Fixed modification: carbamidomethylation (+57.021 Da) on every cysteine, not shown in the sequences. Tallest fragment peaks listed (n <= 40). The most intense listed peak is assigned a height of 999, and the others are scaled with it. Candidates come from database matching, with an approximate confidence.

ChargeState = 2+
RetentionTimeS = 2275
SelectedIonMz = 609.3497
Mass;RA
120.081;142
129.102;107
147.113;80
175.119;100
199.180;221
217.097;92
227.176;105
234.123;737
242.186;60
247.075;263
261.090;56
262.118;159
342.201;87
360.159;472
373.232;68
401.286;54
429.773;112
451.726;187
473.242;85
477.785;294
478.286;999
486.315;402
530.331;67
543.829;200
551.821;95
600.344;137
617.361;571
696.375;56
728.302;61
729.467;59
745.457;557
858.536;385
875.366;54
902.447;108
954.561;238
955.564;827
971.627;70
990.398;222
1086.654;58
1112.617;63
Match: MDILKSEILR
Reliability: 99%
Calculated mass: 1216.6849 Da; Error: -0.1 ppm; Intensity explained: 47%; Residues the ladder does not order: none
Ion assignments: 175.119 = y1, 199.180 = internal IL-CO, 227.176 = internal IL, 242.186 = internal LK, 247.075 = b2, 342.201 = internal DIL, 360.159 = b3, 373.232 = y6++, 401.286 = y3, 429.773 = y7++, 473.242 = b4, 486.315 = y8++, 530.331 = y4, 543.829 = y9++, 600.344 = prec-H2O++, 617.361 = y5, 745.457 = y6, 858.536 = y7, 971.627 = y8, 1086.654 = y9

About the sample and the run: Experimental condition: run type: standard. Dissociation method: HCD. The sample consists of synthetic peptides.